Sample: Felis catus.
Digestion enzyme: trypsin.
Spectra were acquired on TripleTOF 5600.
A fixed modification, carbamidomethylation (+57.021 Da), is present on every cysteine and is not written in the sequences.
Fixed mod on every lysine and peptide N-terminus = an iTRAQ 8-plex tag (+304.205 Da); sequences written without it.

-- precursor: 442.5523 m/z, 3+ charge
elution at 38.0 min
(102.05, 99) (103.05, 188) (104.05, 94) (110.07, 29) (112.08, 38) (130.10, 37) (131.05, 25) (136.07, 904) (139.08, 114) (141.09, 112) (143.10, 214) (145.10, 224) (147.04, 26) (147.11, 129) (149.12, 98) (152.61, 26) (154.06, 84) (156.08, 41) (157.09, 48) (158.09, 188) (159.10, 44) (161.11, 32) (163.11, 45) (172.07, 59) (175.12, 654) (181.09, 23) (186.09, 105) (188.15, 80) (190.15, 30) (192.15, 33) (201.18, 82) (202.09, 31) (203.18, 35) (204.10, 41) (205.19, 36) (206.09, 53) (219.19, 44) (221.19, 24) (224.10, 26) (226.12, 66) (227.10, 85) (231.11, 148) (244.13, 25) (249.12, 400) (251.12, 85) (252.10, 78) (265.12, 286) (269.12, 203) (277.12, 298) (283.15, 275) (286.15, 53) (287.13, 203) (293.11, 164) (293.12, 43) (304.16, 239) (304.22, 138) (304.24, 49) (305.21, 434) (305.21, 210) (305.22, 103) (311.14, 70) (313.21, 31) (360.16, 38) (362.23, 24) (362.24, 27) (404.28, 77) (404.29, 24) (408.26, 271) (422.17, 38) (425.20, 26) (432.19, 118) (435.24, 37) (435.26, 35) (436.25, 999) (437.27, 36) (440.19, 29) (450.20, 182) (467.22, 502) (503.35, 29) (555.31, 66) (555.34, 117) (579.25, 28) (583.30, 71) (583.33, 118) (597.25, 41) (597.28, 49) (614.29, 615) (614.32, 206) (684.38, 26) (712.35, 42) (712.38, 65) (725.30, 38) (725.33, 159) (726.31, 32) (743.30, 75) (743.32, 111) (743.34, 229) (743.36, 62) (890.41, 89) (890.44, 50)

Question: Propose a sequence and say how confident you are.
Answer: MFEFYER
Certainty: 99%
Runners-up: none close

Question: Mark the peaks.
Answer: 102.05: imm E | 104.05: imm M | 136.07: imm Y | 158.09: y1-NH3 | 175.12: y1 | 249.12: internal FE-CO | 265.12: internal YE-CO | 277.12: internal FE | 283.15: internal FY-CO | 286.15: y2-H2O | 287.13: y2-NH3 | 293.11: internal YE | 304.16: y2 | 311.14: internal FY | 408.26: a1 | 436.25: b1 | 450.20: y3-NH3 | 467.22: y3 | 555.34: a2 | 583.33: b2 | 597.28: y4-NH3 | 614.29: y4 | 684.38: a3 | 712.35: b3 | 725.33: y5-H2O | 726.31: y5-NH3 | 743.34: y5 | 890.41: y6

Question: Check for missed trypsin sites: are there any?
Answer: No site was missed.

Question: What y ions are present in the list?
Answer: y1, y2, y3, y4, y5 and y6.